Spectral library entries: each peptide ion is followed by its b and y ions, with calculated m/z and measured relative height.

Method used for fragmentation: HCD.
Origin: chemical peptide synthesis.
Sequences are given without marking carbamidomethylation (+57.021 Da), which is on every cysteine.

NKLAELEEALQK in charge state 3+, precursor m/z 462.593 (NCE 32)
147.11, 100 (y1+) | 278.66, 7 (b5++) | 335.20, 33 (b6++) |
356.23, 54 (b3+) | 427.27, 70 (b4+) | 556.31, 61 (b5+) |
572.32, 26 (y10++) | 636.36, 10 (y11++) | 669.39, 68 (b6+) |
717.38, 97 (y6+) | 798.44, 15 (b7+)

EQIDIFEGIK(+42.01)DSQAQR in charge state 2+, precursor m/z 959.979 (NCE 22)
175.12, 14 (y1+) | 258.11, 19 (b2+) | 303.18, 11 (y2+) |
371.19, 10 (b3+) | 374.21, 20 (y3+) | 486.22, 21 (b4+) |
502.27, 9 (y4+) | 589.31, 24 (y5+) | 599.30, 39 (b5+) |
660.83, 5 (y11++) | 704.33, 46 (y6+) | 717.37, 3 (y12++) |
746.37, 18 (b6+) | 774.89, 4 (y13++) | 831.43, 15 (y14++) |
874.44, 84 (y7+) | 875.41, 35 (b7+) | 932.44, 14 (b8+) |
987.52, 13 (y8+) | 1044.54, 95 (y9+) | 1045.52, 40 (b9+) |
1173.59, 58 (y10+) | 1215.63, 17 (b10+) | 1320.65, 100 (y11+) |
1330.65, 7 (b11+) | 1433.74, 14 (y12+) | 1545.74, 5 (b13+) |
1548.77, 25 (y13+) | 1616.78, 5 (b14+) | 1661.85, 6 (y14+) |
1744.84, 5 (b15+)

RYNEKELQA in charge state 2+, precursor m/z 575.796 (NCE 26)
218.11, 43 (y2+) | 331.20, 16 (y3+) | 410.70, 20 (b6++) |
434.21, 12 (b3+) | 467.24, 30 (b7++) | 531.27, 78 (b8++) |
563.26, 44 (b4+) | 588.34, 8 (y5+) | 691.35, 21 (b5+) |
820.39, 55 (b6+) | 933.48, 100 (b7+)

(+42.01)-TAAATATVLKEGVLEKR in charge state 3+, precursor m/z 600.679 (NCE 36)
175.12, 60 (y1+) | 215.10, 38 (b2+) | 286.14, 69 (b3+) |
303.21, 30 (y2+) | 357.18, 18 (b4+) | 432.26, 14 (y3+) |
479.79, 14 (y8++) | 536.33, 19 (y9++) | 545.34, 21 (y4+) |
585.86, 14 (y10++) | 636.39, 46 (y11++) | 644.41, 8 (y5+) |
671.91, 42 (y12++) | 701.43, 60 (y6+) | 722.43, 77 (y13++) |
757.95, 100 (y14++) | 793.47, 54 (y15++) | 828.99, 22 (y16++) |
830.47, 78 (y7+) | 958.57, 69 (y8+) | 1071.65, 66 (y9+) |
1170.72, 21 (y10+) | 1271.77, 10 (y11+) | 1342.81, 6 (y12+)

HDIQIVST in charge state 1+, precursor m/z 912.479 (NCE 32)
207.10, 1 (y2+) | 253.09, 66 (b2+) | 366.18, 46 (b3+) |
494.24, 100 (b4+) | 607.32, 58 (b5+) | 660.39, 1 (y6+) |
706.39, 23 (b6+) | 775.42, 4 (y7+) | 793.42, 5 (b7+)

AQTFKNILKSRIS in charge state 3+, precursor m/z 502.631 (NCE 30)
106.05, 6 (y1+) | 200.10, 27 (b2+) | 295.68, 3 (y5++) |
301.15, 5 (b3+) | 352.23, 3 (y6++) | 462.27, 21 (y4+) |
465.79, 4 (y8++) | 529.84, 14 (y9++) | 590.36, 33 (y5+) |
603.37, 24 (y10++) | 653.90, 100 (y11++) | 690.36, 5 (b6+) |
703.45, 12 (y6+) | 717.92, 3 (y12++) | 803.44, 7 (b7+) |
816.53, 3 (y7+) | 916.53, 2 (b8+) | 930.57, 8 (y8+)

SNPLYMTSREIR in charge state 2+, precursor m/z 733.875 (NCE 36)
175.12, 60 (y1+) | 202.08, 67 (b2+) | 288.20, 100 (y2+) |
299.14, 32 (b3+) | 381.22, 3 (y6++) | 412.22, 15 (b4+) |
417.25, 8 (y3+) | 446.74, 3 (y7++) | 528.27, 6 (y8++) |
575.28, 4 (b5+) | 584.81, 1 (y9++) | 633.34, 89 (y10++) |
660.38, 4 (y5+) | 690.36, 10 (y11++) | 761.43, 8 (y6+) |
892.47, 15 (y7+) | 1050.50, 12 (b9+) | 1055.53, 21 (y8+) |
1168.61, 5 (y9+) | 1179.55, 29 (b10+) | 1265.67, 12 (y10+) |
1292.63, 5 (b11+)

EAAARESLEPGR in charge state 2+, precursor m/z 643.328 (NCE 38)
175.12, 30 (y1+) | 201.09, 12 (b2+) | 232.14, 2 (y2+) |
272.12, 8 (b3+) | 329.19, 100 (y3+) | 343.16, 2 (b4+) |
458.24, 8 (y4+) | 472.25, 2 (y8++) | 499.26, 7 (b5+) |
507.77, 2 (y9++) | 543.29, 3 (y10++) | 571.32, 6 (y5+) |
578.81, 25 (y11++) | 628.30, 5 (b6+) | 658.35, 18 (y6+) |
715.34, 5 (b7+) | 787.39, 20 (y7+) | 828.42, 16 (b8+) |
957.46, 55 (b9+) | 1111.54, 7 (b11+)

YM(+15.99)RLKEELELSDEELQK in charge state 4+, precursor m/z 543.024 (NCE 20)
147.11, 8 (y1+) | 275.17, 4 (y2+) | 323.67, 2 (y5++) |
381.19, 9 (y6++) | 388.26, 11 (y3+) | 403.54, 12 (b9+++) |
424.70, 22 (y7++) | 441.23, 10 (b10+++) | 470.24, 16 (b11+++) |
481.25, 8 (y8++) | 508.59, 6 (b12+++) | 517.30, 18 (y4+) |
540.28, 11 (b8++) | 551.60, 5 (b13+++) | 580.29, 2 (b4+) |
594.61, 3 (b14+++) | 604.80, 100 (b9++) | 646.34, 21 (y5+) |
661.34, 64 (b10++) | 704.86, 16 (b11++) | 761.37, 36 (y6+) |
762.37, 31 (b12++) | 826.90, 9 (b13++) | 848.40, 31 (y7+) |
891.42, 14 (b14++) | 947.96, 3 (b15++) | 961.48, 3 (y8+)

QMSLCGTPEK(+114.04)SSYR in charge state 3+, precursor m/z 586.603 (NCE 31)
175.12, 4 (y1+) | 260.11, 3 (b2+) | 338.18, 2 (y2+) |
347.14, 2 (b3+) | 377.70, 4 (y5++) | 425.21, 6 (y3+) |
442.22, 6 (y6++) | 460.22, 3 (b4+) | 490.74, 100 (y7++) |
512.25, 25 (y4+) | 541.27, 5 (y8++) | 569.78, 2 (y9++) |
649.79, 15 (y10++) | 677.27, 1 (b6+) | 706.34, 3 (y11++) |
749.85, 4 (y12++) | 754.38, 14 (y5+) | 883.43, 11 (y6+) |
980.48, 51 (y7+) | 1081.53, 3 (y8+) | 1138.55, 7 (y9+) |
1298.58, 2 (y10+)

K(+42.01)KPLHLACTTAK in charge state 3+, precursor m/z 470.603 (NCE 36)
147.11, 52 (y1+) | 218.15, 32 (y2+) | 299.21, 36 (b2+) |
319.20, 26 (y3+) | 323.71, 79 (b5++) | 380.25, 19 (b6++) |
415.77, 25 (b7++) | 420.25, 20 (y4+) | 451.23, 60 (y8++) |
495.78, 15 (b8++) | 507.77, 8 (y9++) | 509.34, 8 (b4+) |
546.31, 2 (b9++) | 556.30, 21 (y10++) | 580.28, 42 (y5+) |
620.35, 7 (y11++) | 646.40, 38 (b5+) | 651.31, 100 (y6+) |
759.49, 4 (b6+) | 764.40, 71 (y7+) | 830.52, 8 (b7+) |
901.46, 25 (y8+) | 990.56, 4 (b8+) | 1014.54, 5 (y9+)

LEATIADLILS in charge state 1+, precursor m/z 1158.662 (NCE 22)
415.22, 2 (b4+) | 528.30, 7 (b5+) | 599.34, 6 (b6+) |
631.37, 4 (y6+) | 714.37, 22 (b7+) | 744.45, 2 (y7+) |
827.45, 66 (b8+) | 940.53, 100 (b9+) | 1053.62, 38 (b10+)